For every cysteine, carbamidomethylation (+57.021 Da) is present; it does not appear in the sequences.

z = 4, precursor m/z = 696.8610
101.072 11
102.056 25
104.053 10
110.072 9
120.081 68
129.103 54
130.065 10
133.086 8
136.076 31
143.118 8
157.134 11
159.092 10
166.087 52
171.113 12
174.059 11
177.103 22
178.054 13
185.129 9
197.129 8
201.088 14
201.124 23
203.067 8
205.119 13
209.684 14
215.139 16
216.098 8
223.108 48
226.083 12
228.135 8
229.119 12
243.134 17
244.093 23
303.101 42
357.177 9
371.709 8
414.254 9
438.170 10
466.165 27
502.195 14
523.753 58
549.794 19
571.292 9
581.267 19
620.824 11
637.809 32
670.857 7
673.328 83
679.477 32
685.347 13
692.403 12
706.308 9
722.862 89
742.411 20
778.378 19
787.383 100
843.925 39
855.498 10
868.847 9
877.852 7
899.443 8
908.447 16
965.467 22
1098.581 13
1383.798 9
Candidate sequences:
1) KKLEQDINELEVALDSANRARADAD	probable
PTMs: none | Theoretical neutral mass: 2783.4050 Da | Precursor error: +3.6 ppm | Intensity explained: 59% | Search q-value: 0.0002 | Precursor neutral mass: 2783.415 Da
Peak labels: y10²⁺ 523.753, y11²⁺ 581.267, y12²⁺ 637.809, y13²⁺ 673.328, y14²⁺ 722.862, y15²⁺ 787.383, y16²⁺ 843.925, y17²⁺ 908.447, y18²⁺ 965.467, b2²⁺ 129.103, b6 742.411, b6²⁺ 371.709, b7 855.498, b9 1098.581, b9²⁺ 549.794, b11²⁺ 670.857, y15-H2O²⁺ 778.378, y17-H2O²⁺ 899.443, internal VA-CO 143.118, internal AL-CO 157.134, internal VA 171.113, internal AL 185.129, internal DI-CO 201.124, internal DS 203.067, internal LE-CO 215.139, internal QD-CO 216.098, internal IN 228.135, internal DI 229.119, internal LE 243.134, internal QD 244.093, internal QDI 357.177, imm. Q 101.072, imm. E 102.056

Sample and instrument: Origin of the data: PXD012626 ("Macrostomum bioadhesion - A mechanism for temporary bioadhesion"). Derived from Macrostomum lignano. Sample conditions: strain: DV1; material: tail tissue; extract: deglycosylated. The proteins underwent Lys-N digestion. The spectra come from Q Exactive, and fragmentation was by HCD.